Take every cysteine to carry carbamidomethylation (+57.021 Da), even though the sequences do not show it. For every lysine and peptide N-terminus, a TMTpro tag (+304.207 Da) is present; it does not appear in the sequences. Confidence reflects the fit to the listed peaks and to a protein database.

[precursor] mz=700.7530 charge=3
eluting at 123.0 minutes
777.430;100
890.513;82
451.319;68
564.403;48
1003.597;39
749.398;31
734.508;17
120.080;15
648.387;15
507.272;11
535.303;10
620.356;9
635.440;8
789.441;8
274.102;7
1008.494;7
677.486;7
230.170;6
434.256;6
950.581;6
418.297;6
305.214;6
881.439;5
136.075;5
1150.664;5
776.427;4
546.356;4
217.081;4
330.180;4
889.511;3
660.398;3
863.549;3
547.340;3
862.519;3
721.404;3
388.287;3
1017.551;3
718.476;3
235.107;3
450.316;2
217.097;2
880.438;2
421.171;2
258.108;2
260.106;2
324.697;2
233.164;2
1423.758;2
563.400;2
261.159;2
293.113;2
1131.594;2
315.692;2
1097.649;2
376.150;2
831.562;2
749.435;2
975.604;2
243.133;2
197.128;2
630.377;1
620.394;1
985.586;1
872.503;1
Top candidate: ETIEILFSEGLIK, almost certain
Chemical formula: C85[13C]14H164N16[15N]4O28 | Intensity explained: 75% | Bonds covered: 12 of 12 | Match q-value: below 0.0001 | Neutral mass: 2099.237 Da | Stretches of unproven order: none
Annotated peaks:
immonium F 120.080
int(SE) 217.081
int(FS-H2O) 217.097
int(LF-CO) 233.164
int(FS) 235.107
int(IE) 243.133
int(LF) 261.159
int(SEG) 274.102
cleaved tag 305.214
int(FSEG) 421.171
b1 434.256
y1 451.319
b2 535.303
y2 564.403
a3 620.394
b3-H2O 630.377
b3 648.387
y3 677.486
y4 734.508
a4 749.435
b4 777.430
a5 862.519
y5 863.549
b5-H2O 872.503
b5 890.513
y6 950.581
a6 975.604
b6-H2O 985.586
b6 1003.597
y7 1097.649
b7 1150.664
b10 1423.758
Likely also present: SDLEMQYETLQEELM(+15.99)ALK, 4+, precursor 699.61. Ions: b2 507.272, b3 620.356, y3 635.440, b4 749.398, b5 880.438, b6 1008.494

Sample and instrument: Material from Mus musculus was analysed. Sample details: material: chondrocytes; extract: total protein (unenriched); fraction: 09. Peptides were produced with trypsin as the protease. The peptides were measured on Orbitrap Fusion Lumos.